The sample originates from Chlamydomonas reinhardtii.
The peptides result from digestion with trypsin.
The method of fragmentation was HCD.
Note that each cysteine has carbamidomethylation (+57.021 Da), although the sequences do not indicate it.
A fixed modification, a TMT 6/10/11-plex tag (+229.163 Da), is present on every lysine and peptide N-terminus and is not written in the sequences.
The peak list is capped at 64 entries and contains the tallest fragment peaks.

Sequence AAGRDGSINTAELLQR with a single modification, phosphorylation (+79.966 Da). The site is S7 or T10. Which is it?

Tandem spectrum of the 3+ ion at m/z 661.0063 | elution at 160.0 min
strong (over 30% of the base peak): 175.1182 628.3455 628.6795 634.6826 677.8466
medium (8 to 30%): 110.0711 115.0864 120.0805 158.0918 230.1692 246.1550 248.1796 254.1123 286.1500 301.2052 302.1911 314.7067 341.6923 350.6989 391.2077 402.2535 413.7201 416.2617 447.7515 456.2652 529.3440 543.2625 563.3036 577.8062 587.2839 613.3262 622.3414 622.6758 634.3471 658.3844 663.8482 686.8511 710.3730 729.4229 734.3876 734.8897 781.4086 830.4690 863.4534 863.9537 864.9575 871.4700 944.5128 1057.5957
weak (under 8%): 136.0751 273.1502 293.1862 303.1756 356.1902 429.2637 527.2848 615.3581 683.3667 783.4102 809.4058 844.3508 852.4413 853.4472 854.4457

The location is S7: AAGRDGS[+79.9663]INTAELLQR. Take y7 at 830.4690, y8 at 944.5128 and y9 at 1057.5957: this evidence fits S7 and not T10.

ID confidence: near certain
Matched peaks: 158.0918 y1-NH3, 175.1182 y1, 230.1692 cleaved tag, 286.1500 y2-NH3, 293.1862 b4^2, 301.2052 b1, 303.1756 y2, 341.6923 b5-H2O^2, 350.6989 b5^2, 413.7201 b7-H3PO4^2, 416.2617 y3, 429.2637 b3, 527.2848 b9-H3PO4^2, 529.3440 y4, 577.8062 b10-H3PO4^2, 613.3262 b11-H3PO4^2, 628.3455 parent-H3PO4^3, 628.6795 parent-H3PO4^3 M+1, 658.3844 y5, 677.8466 b12-H3PO4^2, 683.3667 b5-NH3, 729.4229 y6, 734.3876 b13-H3PO4^2, 734.8897 b13-H3PO4^2 M+1, 830.4690 y7, 944.5128 y8, 1057.5957 y9